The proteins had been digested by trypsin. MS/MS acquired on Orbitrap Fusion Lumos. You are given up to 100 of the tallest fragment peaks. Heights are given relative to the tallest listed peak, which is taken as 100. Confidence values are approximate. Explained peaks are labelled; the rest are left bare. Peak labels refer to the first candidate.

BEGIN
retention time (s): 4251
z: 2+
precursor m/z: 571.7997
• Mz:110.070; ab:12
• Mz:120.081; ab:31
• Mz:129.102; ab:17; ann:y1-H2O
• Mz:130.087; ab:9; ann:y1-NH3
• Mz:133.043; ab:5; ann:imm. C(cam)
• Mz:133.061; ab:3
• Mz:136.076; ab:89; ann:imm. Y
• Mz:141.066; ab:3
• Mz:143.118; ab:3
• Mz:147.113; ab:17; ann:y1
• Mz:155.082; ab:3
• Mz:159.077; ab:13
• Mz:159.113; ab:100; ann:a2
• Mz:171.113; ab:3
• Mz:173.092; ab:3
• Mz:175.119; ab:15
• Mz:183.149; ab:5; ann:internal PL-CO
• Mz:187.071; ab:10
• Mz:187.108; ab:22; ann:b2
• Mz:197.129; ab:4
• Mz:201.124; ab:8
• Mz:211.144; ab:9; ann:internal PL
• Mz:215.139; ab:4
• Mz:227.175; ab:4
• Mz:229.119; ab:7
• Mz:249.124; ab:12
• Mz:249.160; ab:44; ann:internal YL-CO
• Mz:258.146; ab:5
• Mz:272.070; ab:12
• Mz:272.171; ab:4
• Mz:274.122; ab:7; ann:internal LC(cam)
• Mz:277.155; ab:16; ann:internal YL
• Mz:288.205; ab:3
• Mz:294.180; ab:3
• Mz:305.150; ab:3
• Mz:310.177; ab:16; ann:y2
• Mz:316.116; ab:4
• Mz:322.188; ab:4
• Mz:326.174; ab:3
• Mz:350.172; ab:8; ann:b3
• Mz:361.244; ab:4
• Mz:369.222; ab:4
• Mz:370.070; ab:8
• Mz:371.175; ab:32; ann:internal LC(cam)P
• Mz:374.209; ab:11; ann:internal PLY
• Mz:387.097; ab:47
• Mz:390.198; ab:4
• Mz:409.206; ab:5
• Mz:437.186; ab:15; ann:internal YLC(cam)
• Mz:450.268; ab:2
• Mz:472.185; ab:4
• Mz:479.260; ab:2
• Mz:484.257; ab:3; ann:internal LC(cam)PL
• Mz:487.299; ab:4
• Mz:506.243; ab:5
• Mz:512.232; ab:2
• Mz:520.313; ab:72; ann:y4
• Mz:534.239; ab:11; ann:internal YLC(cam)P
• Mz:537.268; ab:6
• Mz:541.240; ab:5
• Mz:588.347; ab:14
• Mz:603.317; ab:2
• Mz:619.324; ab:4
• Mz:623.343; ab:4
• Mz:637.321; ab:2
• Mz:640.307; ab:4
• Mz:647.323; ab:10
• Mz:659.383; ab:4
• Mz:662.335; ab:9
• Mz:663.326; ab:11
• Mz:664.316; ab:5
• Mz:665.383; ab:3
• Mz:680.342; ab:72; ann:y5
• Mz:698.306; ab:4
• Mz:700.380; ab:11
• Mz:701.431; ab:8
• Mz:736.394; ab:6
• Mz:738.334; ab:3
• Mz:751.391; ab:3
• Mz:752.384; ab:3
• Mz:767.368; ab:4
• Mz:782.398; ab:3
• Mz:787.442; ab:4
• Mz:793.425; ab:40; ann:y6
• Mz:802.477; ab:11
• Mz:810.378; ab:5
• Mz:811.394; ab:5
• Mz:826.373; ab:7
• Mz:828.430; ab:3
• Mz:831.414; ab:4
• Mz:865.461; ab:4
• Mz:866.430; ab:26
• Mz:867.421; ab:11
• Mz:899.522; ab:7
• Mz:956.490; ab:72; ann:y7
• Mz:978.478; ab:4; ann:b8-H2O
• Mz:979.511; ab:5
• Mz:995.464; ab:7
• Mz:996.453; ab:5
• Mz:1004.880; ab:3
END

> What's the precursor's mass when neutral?
1141.585 Da = 2 × (m/z − 1.00728).

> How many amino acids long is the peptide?
The peptide is 9 residues long.

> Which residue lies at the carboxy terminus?
Residue: lysine (K).

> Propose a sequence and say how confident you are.
SVYLC(cam)PLYK [0.98]

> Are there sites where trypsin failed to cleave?
None.

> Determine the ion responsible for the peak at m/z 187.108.
m/z: 187.108 | Ion: b2 | Description: the first 2 residues (SV), charge 1+

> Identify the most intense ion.
m/z 159.113, ion a2, the first 2 residues (SV), charge 1+, minus CO.

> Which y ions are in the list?
y1, y2, y4, y5, y6 and y7.